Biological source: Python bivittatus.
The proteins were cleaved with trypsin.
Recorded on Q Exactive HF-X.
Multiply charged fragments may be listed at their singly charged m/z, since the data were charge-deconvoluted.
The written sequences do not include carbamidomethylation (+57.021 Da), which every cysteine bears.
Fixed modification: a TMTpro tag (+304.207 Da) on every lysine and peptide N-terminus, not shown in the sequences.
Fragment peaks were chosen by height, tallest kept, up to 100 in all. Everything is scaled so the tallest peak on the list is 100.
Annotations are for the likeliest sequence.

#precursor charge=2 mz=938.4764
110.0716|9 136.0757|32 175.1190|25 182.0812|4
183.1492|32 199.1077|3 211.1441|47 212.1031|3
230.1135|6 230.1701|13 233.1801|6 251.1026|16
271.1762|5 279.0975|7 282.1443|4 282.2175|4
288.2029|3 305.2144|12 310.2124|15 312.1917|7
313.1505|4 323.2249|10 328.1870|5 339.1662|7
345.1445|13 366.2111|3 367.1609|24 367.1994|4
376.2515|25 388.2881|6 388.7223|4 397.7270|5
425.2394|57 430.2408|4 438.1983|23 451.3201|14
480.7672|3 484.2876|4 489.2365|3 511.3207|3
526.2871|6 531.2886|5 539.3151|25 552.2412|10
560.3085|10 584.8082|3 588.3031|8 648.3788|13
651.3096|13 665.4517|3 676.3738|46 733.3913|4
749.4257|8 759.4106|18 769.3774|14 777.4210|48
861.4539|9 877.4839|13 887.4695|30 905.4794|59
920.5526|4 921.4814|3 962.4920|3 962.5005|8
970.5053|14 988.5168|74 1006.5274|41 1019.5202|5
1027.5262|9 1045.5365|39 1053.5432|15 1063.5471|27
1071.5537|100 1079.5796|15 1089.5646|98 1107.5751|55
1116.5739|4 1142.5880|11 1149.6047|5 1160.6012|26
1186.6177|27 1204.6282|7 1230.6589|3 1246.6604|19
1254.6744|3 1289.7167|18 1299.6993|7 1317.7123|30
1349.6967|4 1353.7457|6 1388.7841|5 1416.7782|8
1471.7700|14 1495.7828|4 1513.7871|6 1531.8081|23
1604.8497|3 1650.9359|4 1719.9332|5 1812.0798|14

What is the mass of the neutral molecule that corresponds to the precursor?
With 1.00728 as the proton mass, (m/z − 1.00728) × 2 = 1874.938 Da.

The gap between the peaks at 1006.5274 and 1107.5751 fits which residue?
The match is threonine (T): gap 101.0477, residue mass 101.0477.

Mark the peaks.
182.08 = y(1) +Y | 345.14 = y(2) +Y | 769.38 = y(6) | 376.25 = b(1) +A | 539.32 = b(2) +Y | 676.37 = b(3) +H | 777.42 = b(4) +T | 905.48 = b(5) +Q | 1006.53 = b(6) +T | 1107.58 = b(7) +T | 1204.63 = b(8) +P | 1317.71 = b(9) +L | 1416.78 = b(10) +V | 1531.81 = b(11) +D | 759.41 = b(4)-H2O | 887.47 = b(5)-H2O | 988.52 = b(6)-H2O | 1089.56 = b(7)-H2O | 1186.62 = b(8)-H2O | 1299.70 = b(9)-H2O | 1513.79 = b(11)-H2O | 511.32 = a(2) | 648.38 = a(3) | 749.43 = a(4) | 877.48 = a(5) | 1079.58 = a(7) | 1289.72 = a(9) | 1388.78 = a(10) | 183.15 = int PL-CO | 199.11 = int TP | 211.14 = int PL | 212.10 = int TQ-H2O | 230.11 = int TQ | 251.10 = int DY-CO | 279.10 = int DY | 310.21 = int PLV | 312.19 = int TPL | 328.19 = int LVD | 425.24 = int PLVD | 588.30 = int PLVDY | 110.07 = imm. H | 136.08 = imm. Y | 305.21 = whole tag

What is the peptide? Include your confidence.
AYHTQTTPLVDYY [secure]

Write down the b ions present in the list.
b1, b2, b3, b4, b5, b6, b7, b8, b9, b10 and b11.

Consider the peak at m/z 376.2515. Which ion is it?
It is b(1) at m/z 376.2515: the first residue (A), charge 1+.

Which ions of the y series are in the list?
y1, y2 and y6.

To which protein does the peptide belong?
Adenylate kinase 3 (AK2, A0A9F2RBZ2), residues 141 to 153.